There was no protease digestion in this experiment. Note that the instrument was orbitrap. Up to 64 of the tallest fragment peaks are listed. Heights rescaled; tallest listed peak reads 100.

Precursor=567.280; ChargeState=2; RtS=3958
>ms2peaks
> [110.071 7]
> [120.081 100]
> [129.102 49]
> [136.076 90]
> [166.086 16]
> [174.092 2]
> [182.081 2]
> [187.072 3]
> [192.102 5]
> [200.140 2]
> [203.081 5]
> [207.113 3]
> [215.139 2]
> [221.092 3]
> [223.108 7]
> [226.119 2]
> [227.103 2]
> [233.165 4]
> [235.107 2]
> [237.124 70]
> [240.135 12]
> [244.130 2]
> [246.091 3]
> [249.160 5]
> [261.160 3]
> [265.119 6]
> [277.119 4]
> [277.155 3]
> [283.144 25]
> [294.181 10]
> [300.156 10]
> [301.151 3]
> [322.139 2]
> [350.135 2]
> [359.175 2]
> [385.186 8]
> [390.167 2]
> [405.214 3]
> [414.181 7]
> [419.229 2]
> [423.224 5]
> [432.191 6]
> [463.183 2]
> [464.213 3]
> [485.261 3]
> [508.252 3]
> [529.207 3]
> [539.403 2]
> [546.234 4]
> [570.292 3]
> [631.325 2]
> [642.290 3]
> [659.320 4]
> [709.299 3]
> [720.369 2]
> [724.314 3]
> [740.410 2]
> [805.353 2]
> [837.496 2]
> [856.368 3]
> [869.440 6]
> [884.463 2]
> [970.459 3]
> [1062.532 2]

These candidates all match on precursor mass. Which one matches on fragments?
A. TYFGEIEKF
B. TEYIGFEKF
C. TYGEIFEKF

Select C (TYGEIFEKF). For the b and y ions, the match counts are 5 for A, 5 for B and 7 for C.

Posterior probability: 99%
Fragment ions: imm F 120.081, imm Y 136.076, y_1 166.086, GE internal 187.072, YG internal 221.092, IF-CO internal 233.165, a_2 237.124, IF internal 261.160, b_2 265.119, FE internal 277.119, y_2-NH3 277.155, y_2 294.181, GEI internal 300.156, b_3 322.139, YGE internal 350.135, y_3-H2O 405.214, y_3 423.224, y_4 570.292, y_7 869.440